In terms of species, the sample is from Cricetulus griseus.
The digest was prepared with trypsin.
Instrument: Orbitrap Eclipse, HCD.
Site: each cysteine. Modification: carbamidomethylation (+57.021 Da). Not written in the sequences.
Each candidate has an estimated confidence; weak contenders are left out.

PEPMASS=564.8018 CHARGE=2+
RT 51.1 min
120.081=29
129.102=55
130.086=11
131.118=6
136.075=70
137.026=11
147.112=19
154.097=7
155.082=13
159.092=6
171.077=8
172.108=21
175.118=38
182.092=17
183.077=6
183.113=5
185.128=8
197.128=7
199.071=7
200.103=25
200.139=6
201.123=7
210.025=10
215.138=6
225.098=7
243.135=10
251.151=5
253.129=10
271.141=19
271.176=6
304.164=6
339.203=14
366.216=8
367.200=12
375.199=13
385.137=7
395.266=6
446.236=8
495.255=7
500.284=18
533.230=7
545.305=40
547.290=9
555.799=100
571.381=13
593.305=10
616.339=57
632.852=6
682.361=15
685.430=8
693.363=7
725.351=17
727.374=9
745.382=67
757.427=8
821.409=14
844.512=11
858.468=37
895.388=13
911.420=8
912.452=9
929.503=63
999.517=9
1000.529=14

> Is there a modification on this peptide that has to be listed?
None to report.

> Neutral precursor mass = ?
1127.589 Da, obtained as 2 × (m/z − 1.00728).

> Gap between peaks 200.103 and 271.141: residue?
The residue matching the gap of 71.038 is alanine (A), residue mass 71.037.

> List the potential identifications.
QAALEAGLAER
Confidence: 0.99

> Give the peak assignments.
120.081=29 [?]
129.102=55 [?]
130.086=11 [?]
131.118=6 [?]
136.075=70 [?]
137.026=11 [?]
147.112=19 [?]
154.097=7 [?]
155.082=13 [?]
159.092=6 [?]
171.077=8 [?]
172.108=21 [a(2)]
175.118=38 [y(1)]
182.092=17 [b(2)-18]
183.077=6 [b(2)-17]
183.113=5 [?]
185.128=8 [int AL]
197.128=7 [?]
199.071=7 [?]
200.103=25 [b(2)]
200.139=6 [?]
201.123=7 [?]
210.025=10 [?]
215.138=6 [int LE-28]
225.098=7 [?]
243.135=10 [int LE]
251.151=5 [?]
253.129=10 [b(3)-18]
271.141=19 [b(3)]
271.176=6 [?]
304.164=6 [y(2)]
339.203=14 [?]
366.216=8 [b(4)-18]
367.200=12 [b(4)-17]
375.199=13 [y(3)]
385.137=7 [?]
395.266=6 [?]
446.236=8 [?]
495.255=7 [b(5)-18]
500.284=18 [?]
533.230=7 [?]
545.305=40 [y(5)]
547.290=9 [?]
555.799=100 [parent-18^2+]
571.381=13 [?]
593.305=10 [?]
616.339=57 [y(6)]
632.852=6 [?]
682.361=15 [?]
685.430=8 [?]
693.363=7 [?]
725.351=17 [?]
727.374=9 [y(7)-18]
745.382=67 [y(7)]
757.427=8 [?]
821.409=14 [?]
844.512=11 [?]
858.468=37 [y(8)]
895.388=13 [?]
911.420=8 [?]
912.452=9 [?]
929.503=63 [y(9)]
999.517=9 [?]
1000.529=14 [?]

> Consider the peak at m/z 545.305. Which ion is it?
The ion y(5) accounts for m/z 545.305: the last 5 residues (GLAER), charge 1+.

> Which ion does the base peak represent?
The signal at m/z 555.799 corresponds to parent-18^2+, namely the whole peptide after loss of water.

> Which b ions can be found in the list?
b2 and b3.